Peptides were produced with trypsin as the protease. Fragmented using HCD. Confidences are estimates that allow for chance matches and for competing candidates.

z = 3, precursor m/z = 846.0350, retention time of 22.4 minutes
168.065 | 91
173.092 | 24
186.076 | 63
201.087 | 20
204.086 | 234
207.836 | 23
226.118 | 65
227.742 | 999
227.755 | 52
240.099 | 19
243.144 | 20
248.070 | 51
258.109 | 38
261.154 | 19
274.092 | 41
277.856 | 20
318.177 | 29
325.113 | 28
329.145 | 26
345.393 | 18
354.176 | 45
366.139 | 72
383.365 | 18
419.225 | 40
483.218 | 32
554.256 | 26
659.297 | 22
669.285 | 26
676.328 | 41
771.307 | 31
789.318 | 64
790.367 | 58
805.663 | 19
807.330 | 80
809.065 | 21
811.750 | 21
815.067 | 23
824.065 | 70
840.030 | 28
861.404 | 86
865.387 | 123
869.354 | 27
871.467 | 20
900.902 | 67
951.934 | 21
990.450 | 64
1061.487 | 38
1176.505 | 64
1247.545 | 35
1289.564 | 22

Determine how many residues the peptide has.
Peptide length = 24 residues.

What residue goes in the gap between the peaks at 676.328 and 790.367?
Gap 114.039: asparagine (N), residue mass 114.043.

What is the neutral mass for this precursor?
It comes to 2535.083 Da, via (m/z − 1.00728) × 3.

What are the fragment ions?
[(261.154, "y2"), (318.177, "y3"), (419.225, "y4"), (676.328, "y6"), (790.367, "y7"), (861.404, "y8"), (990.450, "y9"), (1061.487, "y10"), (1176.505, "y11"), (1247.545, "y12"), (865.387, "y16++"), (900.902, "y17++"), (248.070, "b2"), (807.330, "b8"), (243.144, "y2-H2O"), (659.297, "y6-NH3"), (789.318, "b8-H2O"), (840.030, "parent-H2O+++"), (258.109, "internal ADA"), (329.145, "internal QEA"), (354.176, "internal PQQ"), (483.218, "internal PQQE"), (554.256, "internal PQQEA"), (669.285, "internal PQQEAD")]

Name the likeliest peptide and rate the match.
SC(+57.02)TQSATAPQQEADAEANQETGNK [very strong]

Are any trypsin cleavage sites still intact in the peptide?
Count: 0.